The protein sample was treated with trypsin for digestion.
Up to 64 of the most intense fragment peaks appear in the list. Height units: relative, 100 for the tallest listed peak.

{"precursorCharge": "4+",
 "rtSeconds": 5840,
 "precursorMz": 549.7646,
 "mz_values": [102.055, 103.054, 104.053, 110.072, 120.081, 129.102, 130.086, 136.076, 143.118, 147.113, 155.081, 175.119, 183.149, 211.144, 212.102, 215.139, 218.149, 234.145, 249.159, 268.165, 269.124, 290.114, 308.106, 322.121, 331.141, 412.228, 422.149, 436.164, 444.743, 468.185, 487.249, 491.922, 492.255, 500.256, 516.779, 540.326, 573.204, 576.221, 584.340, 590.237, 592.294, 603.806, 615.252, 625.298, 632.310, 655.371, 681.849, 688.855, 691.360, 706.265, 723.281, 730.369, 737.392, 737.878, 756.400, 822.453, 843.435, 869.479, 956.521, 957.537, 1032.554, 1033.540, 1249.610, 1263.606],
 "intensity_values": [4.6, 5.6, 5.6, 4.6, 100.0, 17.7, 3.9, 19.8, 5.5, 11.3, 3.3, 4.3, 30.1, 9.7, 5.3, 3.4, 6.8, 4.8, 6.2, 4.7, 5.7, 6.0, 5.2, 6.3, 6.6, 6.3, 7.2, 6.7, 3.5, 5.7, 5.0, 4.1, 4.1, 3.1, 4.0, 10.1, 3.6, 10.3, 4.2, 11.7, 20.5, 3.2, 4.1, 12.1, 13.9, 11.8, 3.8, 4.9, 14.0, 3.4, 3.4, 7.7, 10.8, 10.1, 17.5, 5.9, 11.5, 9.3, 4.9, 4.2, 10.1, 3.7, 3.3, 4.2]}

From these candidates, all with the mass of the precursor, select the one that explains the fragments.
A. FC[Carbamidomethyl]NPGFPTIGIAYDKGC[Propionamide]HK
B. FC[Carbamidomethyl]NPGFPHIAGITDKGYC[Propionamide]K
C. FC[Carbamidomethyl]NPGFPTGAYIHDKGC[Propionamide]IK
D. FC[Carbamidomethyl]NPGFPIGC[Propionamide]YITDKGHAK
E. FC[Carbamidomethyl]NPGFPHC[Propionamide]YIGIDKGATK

Answer: D, FC[Carbamidomethyl]NPGFPIGC[Propionamide]YITDKGHAK. For the b and y ions, the match counts are 9 for A, 9 for B, 9 for C, 19 for D and 9 for E.

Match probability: 0.90
Interpreted peaks:
Imm-F	120.081
internal PI-28	183.149
y16^3+	592.294
Imm-Y	136.076
y1-18	129.102
y7	756.400
y11^2+	632.310
y1	147.113
y13^2+	737.392
b5	576.221
y5	540.326
y9	1032.554
internal PI	211.144
y8	869.479
b3	422.149
y2	218.149
y4	412.228
internal NPG	269.124
internal NP	212.102
b2	308.106
y12^2+	688.855
internal PIG	268.165
Imm-H	110.072
y11	1263.606
y13^3+ 13C	492.255
y13^3+	491.922
y9^2+	516.779
y1-17	130.086
internal IT	215.139
b6-17	706.265
b6	723.281
internal PG	155.081
y10^2+	603.806